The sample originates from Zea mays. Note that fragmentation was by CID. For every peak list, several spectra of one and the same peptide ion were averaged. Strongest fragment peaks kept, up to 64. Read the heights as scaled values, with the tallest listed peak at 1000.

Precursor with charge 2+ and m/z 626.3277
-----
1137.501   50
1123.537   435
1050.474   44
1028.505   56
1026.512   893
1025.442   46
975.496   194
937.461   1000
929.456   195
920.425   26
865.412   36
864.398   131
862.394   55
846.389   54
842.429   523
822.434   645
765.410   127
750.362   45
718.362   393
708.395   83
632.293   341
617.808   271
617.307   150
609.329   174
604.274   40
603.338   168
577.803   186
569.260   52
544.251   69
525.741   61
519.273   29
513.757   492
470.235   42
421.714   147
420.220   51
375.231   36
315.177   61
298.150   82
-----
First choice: KWDGGVYASIR
Assignment confidence: firm
Could also be: nothing close
Formula: C57H86N16O16
Calculated monoisotopic mass: 1250.6408 Da
Matched intensity: 42%
Backbone bonds with an ion: 7 of 10
Order taken from the database: Y7-A8, S9-R11
Identified fragments:
-----
1137.501   50 = unassigned
1123.537   435 = y(10)
1050.474   44 = unassigned
1028.505   56 = unassigned
1026.512   893 = unassigned
1025.442   46 = unassigned
975.496   194 = unassigned
937.461   1000 = y(9)
929.456   195 = unassigned
920.425   26 = y(9)-NH3
865.412   36 = unassigned
864.398   131 = unassigned
862.394   55 = unassigned
846.389   54 = unassigned
842.429   523 = unassigned
822.434   645 = y(8)
765.410   127 = y(7)
750.362   45 = unassigned
718.362   393 = unassigned
708.395   83 = y(6)
632.293   341 = unassigned
617.808   271 = p-NH3^2
617.307   150 = p-H2O^2
609.329   174 = y(5)
604.274   40 = unassigned
603.338   168 = unassigned
577.803   186 = unassigned
569.260   52 = unassigned
544.251   69 = b(5)
525.741   61 = unassigned
519.273   29 = unassigned
513.757   492 = unassigned
470.235   42 = unassigned
421.714   147 = unassigned
420.220   51 = unassigned
375.231   36 = y(3)
315.177   61 = b(2)
298.150   82 = b(2)-NH3
-----